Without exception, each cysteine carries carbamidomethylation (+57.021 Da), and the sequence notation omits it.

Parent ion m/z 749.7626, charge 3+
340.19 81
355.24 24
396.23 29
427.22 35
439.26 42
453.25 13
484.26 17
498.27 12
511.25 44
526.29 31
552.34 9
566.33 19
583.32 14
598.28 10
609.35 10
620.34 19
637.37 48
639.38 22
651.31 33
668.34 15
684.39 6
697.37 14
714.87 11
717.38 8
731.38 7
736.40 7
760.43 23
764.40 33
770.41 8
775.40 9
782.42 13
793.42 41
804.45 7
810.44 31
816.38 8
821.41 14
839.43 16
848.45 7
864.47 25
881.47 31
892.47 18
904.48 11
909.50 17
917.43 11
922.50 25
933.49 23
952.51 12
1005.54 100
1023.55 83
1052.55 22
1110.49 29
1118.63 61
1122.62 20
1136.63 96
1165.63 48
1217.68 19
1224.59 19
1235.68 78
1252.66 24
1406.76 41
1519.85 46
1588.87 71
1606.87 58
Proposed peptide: ALGLPNAIDGTLVGNLSPELVLA
Match confidence: highly likely
Alternative assignments: none
Chemical formula: C101H171N25O32; Calculated monoisotopic mass: 2246.2522 Da; Neutral mass: 2246.266 Da; Residues the ladder does not order: A1-L4, P5-N6, I8-G10, V13-N15, P18-A23
Peak identities: {"1005.54": "b11-H2O", "1136.63": "b12", "1023.55": "b11", "340.19": "int. PEL", "1588.87": "b17-H2O", "1118.63": "b12-H2O", "1606.87": "b17", "637.37": "b7", "1519.85": "b16", "511.25": "int. PNAID", "1406.76": "b15", "427.22": "int. LSPE", "922.50": "b10", "355.24": "b4", "566.33": "b6", "620.34": "b7-NH3", "552.34": "int. PELVL"}

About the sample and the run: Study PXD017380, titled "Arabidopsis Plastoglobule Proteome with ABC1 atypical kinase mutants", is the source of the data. Source organism: Arabidopsis thaliana. Sample details: strain: Col-0; time: 2.5 weeks growth; medium: soil, 16 hour photoperiod. Proteolytic enzyme: trypsin. MS used: Q Exactive.